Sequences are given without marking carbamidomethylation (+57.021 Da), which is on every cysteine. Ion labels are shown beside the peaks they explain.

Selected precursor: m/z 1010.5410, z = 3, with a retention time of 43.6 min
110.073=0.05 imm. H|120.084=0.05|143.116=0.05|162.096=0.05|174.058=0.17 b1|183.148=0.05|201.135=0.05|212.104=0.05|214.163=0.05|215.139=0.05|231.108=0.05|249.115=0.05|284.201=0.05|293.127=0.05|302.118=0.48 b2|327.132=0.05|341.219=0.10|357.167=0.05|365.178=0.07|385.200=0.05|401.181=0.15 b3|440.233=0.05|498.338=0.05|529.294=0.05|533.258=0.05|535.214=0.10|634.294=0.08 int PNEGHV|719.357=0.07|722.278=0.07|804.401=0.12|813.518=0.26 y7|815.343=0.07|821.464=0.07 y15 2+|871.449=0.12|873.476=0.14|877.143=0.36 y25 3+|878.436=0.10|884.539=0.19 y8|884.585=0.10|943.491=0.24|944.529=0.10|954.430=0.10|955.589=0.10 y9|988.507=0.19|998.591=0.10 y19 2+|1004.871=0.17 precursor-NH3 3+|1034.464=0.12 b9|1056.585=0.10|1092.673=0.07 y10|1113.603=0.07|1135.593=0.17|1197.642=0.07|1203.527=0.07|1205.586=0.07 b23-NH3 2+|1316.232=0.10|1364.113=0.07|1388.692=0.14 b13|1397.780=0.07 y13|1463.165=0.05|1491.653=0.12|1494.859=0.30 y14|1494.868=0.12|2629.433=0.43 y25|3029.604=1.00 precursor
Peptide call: [Acetyl]-MQVPNEGHVAVLAFPFGTHAAPLLTLTR (90%)
Mods: acetylation on the N-terminus
Elemental formula: C139H217N37O37S
Calculated mass: 3028.5957 Da
Error: +1.8 ppm
Explained intensity: 55%
Cleavages seen: 11 of 27
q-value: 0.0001
Source protein: Glycosyltransferase (CEY00_Acc08226, A0A2R6RED9)
Location: 1-28
Stretches of unproven order: P4-V9, A10-A13, F16-T18, P22-R28

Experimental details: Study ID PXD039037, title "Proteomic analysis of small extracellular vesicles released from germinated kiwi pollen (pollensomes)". The biological source of the sample is Actinidia chinensis. Proteolysis was carried out with trypsin. Spectra from TripleTOF 6600.